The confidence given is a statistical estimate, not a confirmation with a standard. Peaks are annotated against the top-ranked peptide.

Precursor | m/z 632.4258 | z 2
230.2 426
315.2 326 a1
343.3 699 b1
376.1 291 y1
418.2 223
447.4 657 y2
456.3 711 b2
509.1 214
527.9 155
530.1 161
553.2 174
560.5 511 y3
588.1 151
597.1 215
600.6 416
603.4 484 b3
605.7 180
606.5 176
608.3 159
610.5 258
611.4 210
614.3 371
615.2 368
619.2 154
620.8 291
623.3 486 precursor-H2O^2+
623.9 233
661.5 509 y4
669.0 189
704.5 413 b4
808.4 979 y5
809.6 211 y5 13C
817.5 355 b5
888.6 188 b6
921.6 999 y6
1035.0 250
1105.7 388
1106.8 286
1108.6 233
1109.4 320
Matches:
- [TMT6plex]-ILFTLAK[TMT6plex]: 99%
PTMs: a TMT 6/10/11-plex tag on the N-terminus and a TMT 6/10/11-plex tag on K7
Mass error: +0.2 ppm
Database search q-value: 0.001
Measured neutral mass: 1262.837 Da

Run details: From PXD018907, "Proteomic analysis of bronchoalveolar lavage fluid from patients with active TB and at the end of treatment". This one is from Homo sapiens. Sample conditions: material: bronchoalveolar lavage fluid supernatant; mixed groups: active TB pretreatment and end of treatment in one TMT set; extract: albumin and IgG depleted, C18 StageTip fractionated peptides; fraction: fraction 10. Digestion: trypsin. For these measurements the instrument was Orbitrap Fusion Lumos and fragmentation was done by CID. Low-resolution MS/MS; allow 0.5 m/z on fragment masses.